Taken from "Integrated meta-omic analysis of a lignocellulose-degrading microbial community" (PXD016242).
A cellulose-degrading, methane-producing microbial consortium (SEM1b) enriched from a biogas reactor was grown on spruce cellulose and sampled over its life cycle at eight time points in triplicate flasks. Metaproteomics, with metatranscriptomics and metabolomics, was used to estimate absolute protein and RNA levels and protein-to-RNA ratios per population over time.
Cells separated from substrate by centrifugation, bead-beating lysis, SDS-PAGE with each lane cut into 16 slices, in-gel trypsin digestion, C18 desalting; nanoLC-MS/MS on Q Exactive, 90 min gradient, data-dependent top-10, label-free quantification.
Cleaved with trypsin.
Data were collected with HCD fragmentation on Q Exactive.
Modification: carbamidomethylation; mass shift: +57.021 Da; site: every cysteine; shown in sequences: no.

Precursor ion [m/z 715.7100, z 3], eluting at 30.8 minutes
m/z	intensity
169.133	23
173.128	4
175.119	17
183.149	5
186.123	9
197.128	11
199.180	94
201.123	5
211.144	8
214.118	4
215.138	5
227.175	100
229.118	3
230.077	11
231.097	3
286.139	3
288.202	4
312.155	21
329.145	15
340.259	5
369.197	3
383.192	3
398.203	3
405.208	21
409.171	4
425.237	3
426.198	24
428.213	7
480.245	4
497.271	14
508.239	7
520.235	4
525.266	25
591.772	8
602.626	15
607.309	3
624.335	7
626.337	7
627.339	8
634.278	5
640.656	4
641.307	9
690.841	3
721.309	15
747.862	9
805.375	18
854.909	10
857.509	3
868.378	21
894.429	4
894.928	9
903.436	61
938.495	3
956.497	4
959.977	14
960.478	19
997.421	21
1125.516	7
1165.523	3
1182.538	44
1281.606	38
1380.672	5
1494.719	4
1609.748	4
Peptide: LLLPVDNVVGKEFSNDTER
How sure: very strong
Monoisotopic mass: 2144.1113 Da | Backbone bonds with an ion: 16 of 18 | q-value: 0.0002 | Source protein: Phosphoglycerate kinase (pgk, A3DBQ0) | Neutral mass: 2144.108 Da | Residues the ladder does not order: T17-E18
Peak identities:
| m/z | ion |
|---|---|
| 169.13 | PV-CO internal |
| 175.12 | y1 |
| 183.15 | LP-CO internal |
| 186.12 | GK internal |
| 197.13 | PV internal |
| 199.18 | a2 |
| 211.14 | LP internal |
| 214.12 | NV internal |
| 227.18 | b2 |
| 230.08 | DN internal |
| 231.10 | TE internal |
| 312.16 | PVD internal |
| 329.15 | VDN internal |
| 340.26 | b3 |
| 405.21 | y3 |
| 425.24 | LPVD internal |
| 426.20 | PVDN internal |
| 428.21 | VDNV internal |
| 520.24 | y4 |
| 525.27 | PVDNV internal |
| 591.77 | y10^2 |
| 602.63 | y16^3 |
| 624.34 | PVDNVV internal |
| 634.28 | y5 |
| 641.31 | y11^2 |
| 690.84 | y12^2 |
| 721.31 | y6 |
| 747.86 | y13^2 |
| 805.38 | y14^2 |
| 854.91 | y15^2 |
| 868.38 | y7 |
| 894.43 | y16-H2O^2 |
| 894.93 | y16-NH3^2 |
| 903.44 | y16^2 |
| 959.98 | y17^2 |
| 960.48 | y17^2 iso1 |
| 997.42 | y8 |
| 1125.52 | y9 |
| 1182.54 | y10 |
| 1281.61 | y11 |
| 1380.67 | y12 |
| 1494.72 | y13 |
| 1609.75 | y14 |